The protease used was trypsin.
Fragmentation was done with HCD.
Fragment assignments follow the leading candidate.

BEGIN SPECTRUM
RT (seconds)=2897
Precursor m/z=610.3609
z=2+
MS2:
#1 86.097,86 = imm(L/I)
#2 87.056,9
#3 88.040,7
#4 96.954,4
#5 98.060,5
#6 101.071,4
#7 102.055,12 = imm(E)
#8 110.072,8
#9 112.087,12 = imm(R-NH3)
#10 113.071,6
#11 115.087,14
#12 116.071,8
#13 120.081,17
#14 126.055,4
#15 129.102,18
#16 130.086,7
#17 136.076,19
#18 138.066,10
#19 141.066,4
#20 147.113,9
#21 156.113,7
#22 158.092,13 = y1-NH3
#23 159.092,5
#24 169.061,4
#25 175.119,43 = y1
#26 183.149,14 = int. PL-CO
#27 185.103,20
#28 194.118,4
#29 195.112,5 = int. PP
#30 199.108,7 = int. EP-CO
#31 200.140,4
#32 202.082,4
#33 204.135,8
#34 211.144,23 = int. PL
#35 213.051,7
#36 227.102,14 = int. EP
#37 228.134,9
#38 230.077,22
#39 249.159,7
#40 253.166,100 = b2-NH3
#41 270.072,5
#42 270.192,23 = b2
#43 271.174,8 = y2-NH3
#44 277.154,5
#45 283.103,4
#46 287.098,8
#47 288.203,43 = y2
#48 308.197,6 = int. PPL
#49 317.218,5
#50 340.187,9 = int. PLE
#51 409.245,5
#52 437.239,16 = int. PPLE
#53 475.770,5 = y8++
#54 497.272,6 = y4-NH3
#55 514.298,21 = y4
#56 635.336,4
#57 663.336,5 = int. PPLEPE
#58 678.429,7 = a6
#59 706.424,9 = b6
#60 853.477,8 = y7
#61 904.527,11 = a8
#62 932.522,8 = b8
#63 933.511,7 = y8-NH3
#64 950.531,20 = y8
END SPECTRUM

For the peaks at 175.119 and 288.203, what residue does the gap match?
The spacing comes out at 113.084. That corresponds to leucine or isoleucine (L/I), residue mass 113.084.

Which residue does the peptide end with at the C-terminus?
Arginine, R.

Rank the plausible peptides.
IRPPLEPEIR
Assignment confidence: high